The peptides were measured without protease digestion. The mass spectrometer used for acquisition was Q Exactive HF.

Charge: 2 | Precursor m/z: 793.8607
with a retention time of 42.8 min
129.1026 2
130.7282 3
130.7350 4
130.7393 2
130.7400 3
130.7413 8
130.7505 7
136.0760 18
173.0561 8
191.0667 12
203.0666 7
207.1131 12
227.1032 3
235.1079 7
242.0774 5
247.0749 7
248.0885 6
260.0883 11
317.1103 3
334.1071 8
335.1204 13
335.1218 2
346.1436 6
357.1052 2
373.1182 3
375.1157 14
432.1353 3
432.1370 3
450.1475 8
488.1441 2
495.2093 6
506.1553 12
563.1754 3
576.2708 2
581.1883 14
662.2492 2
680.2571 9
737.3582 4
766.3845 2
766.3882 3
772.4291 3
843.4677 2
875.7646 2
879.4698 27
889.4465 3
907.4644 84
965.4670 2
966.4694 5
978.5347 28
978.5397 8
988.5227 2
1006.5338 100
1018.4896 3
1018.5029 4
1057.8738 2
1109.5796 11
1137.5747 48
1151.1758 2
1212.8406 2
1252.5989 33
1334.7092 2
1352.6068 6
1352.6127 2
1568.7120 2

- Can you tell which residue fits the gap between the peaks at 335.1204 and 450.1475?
  The difference is 115.0271, which corresponds to aspartate (D), residue mass 115.0269.

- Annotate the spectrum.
  191.0667 (y2+ +DG), 248.0885 (y3+ +G), 335.1204 (y4+ +S), 450.1475 (y5+ +D), 581.1883 (y6+ +M), 680.2571 (y7+ +V), 1352.6127 (y14+), 235.1079 (b2+ +YA), 737.3582 (b7+), 907.4644 (b9+ +GI), 1006.5338 (b10+ +V), 1137.5747 (b11+ +M), 1252.5989 (b12+ +D), 173.0561 (y2-H2O+), 317.1103 (y4-H2O+), 432.1353 (y5-H2O+), 563.1754 (y6-H2O+), 662.2492 (y7-H2O+), 889.4465 (b9-H2O+), 988.5227 (b10-H2O+), 207.1131 (a2+), 879.4698 (a9+), 978.5397 (a10+), 1109.5796 (a11+), 203.0666 (internal DS), 242.0774 (internal DSG-H2O), 247.0749 (internal MD), 260.0883 (internal DSG), 334.1071 (internal MDS), 346.1436 (internal VMD), 375.1157 (internal DSGD), 136.0760 (imm(Y))

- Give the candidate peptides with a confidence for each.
  YASGRTTGIVMDSGDG
How sure: 99%

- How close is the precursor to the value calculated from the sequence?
  The calculated m/z comes out at 793.8594, for an error of +1.6 ppm.

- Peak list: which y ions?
  y2, y3, y4, y5, y6, y7 and y14.

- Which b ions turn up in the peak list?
  b2, b7, b9, b10, b11 and b12.

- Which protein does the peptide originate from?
  Actin, cytoplasmic 2 (ACTG1, P63261), residues 143 to 158 (shared; other genes: 2).